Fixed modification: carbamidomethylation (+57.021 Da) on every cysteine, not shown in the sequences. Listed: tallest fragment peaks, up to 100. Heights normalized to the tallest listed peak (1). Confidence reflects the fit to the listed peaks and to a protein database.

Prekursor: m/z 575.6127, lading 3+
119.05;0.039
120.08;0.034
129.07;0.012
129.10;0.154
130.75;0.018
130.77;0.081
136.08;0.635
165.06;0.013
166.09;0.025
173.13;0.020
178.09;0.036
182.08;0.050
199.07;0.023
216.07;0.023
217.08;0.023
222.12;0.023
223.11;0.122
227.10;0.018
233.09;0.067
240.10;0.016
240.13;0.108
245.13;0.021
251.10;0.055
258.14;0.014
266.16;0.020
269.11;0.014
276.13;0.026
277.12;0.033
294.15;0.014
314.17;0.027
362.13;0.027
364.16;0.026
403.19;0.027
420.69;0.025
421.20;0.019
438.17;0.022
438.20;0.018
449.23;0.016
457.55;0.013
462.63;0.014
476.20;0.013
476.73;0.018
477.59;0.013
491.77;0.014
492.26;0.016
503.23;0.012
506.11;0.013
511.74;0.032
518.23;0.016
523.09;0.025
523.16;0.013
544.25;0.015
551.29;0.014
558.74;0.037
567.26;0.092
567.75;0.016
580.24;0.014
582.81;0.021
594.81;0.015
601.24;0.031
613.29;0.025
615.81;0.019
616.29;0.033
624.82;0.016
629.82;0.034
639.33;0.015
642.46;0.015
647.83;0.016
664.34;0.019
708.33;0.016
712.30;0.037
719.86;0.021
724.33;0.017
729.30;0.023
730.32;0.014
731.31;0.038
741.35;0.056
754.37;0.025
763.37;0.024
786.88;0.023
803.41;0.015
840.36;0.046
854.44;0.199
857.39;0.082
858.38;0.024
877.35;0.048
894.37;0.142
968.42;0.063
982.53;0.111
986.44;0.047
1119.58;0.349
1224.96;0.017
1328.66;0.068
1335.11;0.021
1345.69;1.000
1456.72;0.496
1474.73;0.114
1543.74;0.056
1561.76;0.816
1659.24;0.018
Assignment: YSEPEHKLQRTSSY
How sure: very high
Molecular formula: C75H113N21O26
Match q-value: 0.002
Protein: Pleckstrin homology domain-containing family H member 1 (PLEKHH1, Q9ULM0)
Organism: Homo sapiens
Measured neutral mass: 1723.816 Da
Fragment annotation:
* 182.08 = y(1)
* 269.11 = y(2)
* 613.29 = y(5)
* 741.35 = y(6)
* 854.44 = y(7)
* 982.53 = y(8)
* 491.77 = y(8)^2
* 1119.58 = y(9)
* 624.82 = y(10)^2
* 1345.69 = y(11)
* 449.23 = y(11)^3
* 1474.73 = y(12)
* 1561.76 = y(13)
* 251.10 = b(2)
* 1456.72 = b(12)
* 1543.74 = b(13)
* 724.33 = y(6)-NH3
* 551.29 = y(9)-H2O^2
* 615.81 = y(10)-H2O^2
* 1328.66 = y(11)-NH3
* 664.34 = y(11)-H2O^2
* 233.09 = b(2)-H2O
* 362.13 = b(3)-H2O
* 719.86 = b(12)-H2O^2
* 763.37 = b(13)-H2O^2
* 223.11 = a(2)
* 199.07 = internal SE-H2O
* 217.08 = internal SE
* 227.10 = internal EP
* 266.16 = internal HK
* 364.16 = internal PEH
* 492.26 = internal PEHK
* 136.08 = immonium Y

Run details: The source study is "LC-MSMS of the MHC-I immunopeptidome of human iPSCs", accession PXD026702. Source organism: Homo sapiens. No protease was added before measurement. The peptides were measured on Q Exactive HF.